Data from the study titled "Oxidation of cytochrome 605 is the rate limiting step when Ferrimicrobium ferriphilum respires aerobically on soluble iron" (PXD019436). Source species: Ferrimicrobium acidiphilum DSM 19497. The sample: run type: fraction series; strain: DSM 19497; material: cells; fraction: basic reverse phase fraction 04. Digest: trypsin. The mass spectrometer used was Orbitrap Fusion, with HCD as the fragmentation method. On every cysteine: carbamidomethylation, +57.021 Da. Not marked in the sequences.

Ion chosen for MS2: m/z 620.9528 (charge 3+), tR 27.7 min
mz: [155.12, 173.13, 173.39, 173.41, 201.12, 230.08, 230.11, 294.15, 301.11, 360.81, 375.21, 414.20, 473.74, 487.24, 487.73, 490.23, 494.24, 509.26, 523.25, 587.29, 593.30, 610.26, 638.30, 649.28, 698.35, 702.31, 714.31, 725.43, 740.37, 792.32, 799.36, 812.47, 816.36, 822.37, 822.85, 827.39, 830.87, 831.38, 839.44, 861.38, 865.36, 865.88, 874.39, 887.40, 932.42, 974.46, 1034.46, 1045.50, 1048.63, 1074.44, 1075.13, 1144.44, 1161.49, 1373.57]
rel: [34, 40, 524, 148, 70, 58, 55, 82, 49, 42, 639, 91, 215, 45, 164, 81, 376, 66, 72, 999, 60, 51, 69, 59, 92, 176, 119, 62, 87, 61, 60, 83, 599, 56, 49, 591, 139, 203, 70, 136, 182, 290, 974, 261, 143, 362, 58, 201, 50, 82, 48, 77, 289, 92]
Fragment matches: 375.21 (y3 +PMK), 490.23 (y4 +D), 587.29 (y5 +P), 294.15 (y5^2), 702.31 (y6 +D), 816.36 (y7 +N), 887.40 (y8 +A), 1034.46 (y9 +F), 830.87 (y14^2), 874.39 (y15^2 +S), 201.12 (b2 +IS), 698.35 (b6), 827.39 (b7 +E), 414.20 (b7^2), 974.46 (b8 +F), 487.73 (b8^2), 1045.50 (b9 +A), 523.25 (b9^2), 865.88 (y15-17^2), 173.13 (a2), 230.08 (int. ND), 301.11 (int. AND), 831.38 (y14^2 M+1)
Ranking:
- ISDRPEEFANDPDPMK, firm, 99%
Modified residues: none; Bonds covered: 10 of 15; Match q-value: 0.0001; Protein match: Type I restriction enzyme EcoKI subunit R (FEAC_25670, A0A0D8FR45); Residues: 456-471; Residues the ladder does not order: D3-E6, P14-K16